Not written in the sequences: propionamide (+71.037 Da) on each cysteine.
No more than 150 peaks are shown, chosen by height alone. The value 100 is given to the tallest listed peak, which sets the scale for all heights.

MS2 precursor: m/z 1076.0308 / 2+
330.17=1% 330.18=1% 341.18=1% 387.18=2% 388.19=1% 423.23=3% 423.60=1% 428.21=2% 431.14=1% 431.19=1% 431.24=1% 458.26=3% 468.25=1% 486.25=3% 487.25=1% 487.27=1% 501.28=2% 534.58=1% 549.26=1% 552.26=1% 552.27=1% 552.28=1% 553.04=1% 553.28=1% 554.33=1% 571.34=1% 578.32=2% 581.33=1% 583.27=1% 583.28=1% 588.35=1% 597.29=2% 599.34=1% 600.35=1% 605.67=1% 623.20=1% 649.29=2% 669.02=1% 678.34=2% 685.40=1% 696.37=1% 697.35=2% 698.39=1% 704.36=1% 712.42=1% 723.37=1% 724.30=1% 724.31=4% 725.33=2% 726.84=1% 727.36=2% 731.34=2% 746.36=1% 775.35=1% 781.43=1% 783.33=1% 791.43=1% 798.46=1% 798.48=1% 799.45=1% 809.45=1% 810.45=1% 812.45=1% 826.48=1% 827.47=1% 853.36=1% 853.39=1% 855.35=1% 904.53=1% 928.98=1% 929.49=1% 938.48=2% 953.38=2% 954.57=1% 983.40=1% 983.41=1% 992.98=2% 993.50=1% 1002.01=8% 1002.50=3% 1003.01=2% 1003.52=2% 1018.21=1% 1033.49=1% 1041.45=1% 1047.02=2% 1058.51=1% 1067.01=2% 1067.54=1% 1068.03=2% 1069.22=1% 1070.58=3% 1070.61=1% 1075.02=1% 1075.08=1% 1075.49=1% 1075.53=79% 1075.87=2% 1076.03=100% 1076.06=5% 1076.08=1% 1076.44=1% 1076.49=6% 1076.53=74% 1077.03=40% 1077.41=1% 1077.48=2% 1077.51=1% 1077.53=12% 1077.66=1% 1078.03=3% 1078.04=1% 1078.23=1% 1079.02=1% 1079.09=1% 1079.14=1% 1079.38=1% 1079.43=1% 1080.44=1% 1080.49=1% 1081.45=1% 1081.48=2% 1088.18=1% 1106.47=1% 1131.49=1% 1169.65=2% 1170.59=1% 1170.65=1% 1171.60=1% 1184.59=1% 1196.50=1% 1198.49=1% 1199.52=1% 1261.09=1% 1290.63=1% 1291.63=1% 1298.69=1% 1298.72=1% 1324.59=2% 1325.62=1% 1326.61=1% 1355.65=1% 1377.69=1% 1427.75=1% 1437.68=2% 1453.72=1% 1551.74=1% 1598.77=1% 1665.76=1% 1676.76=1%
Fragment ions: parent(2+) at 1076.03, y6 at 724.31, y3 at 423.23, b5 at 486.25, a5 at 458.26, b10 at 1070.58, parent-H2O(2+) at 1067.01, b4 at 387.18, b7-NH3 at 697.35, y12 at 1437.68, b11 at 1169.65, y9 at 1081.48, y5-H2O at 649.29, y11 at 1324.59, y7 at 853.36, b7-H2O at 696.37, b8 at 827.47, b5-H2O at 468.25, b11+i at 1170.65, y14 at 1665.76, b6 at 599.34, b17(2+) at 928.98, b8-H2O at 809.45, y4 at 552.27, b12 at 1298.69, b6+i at 600.35, int(EEGD) at 431.14, b13 at 1427.75, b18-H2O(2+) at 993.50, y10 at 1196.50, b6-H2O at 581.33, b8-H2O+i at 810.45, int(SLE) at 330.17
Candidate: GSLEVLN(+0.98)LKDVEEGDEKFE - 0.75; else GSLEVLNLKDVEEGDEKFE isolated at M+1 - 0.20
Deamidation and a 13C precursor both add about 1 Da.
Taxon: Homo sapiens

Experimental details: Source species: Homo sapiens. Conditions of this sample: material: cerebral cortex; clinical group: chronic traumatic encephalopathy; extract: sarkosyl-insoluble fraction. Proteins were cut into peptides with trypsin. Mass spectrometer used: timsTOF Pro.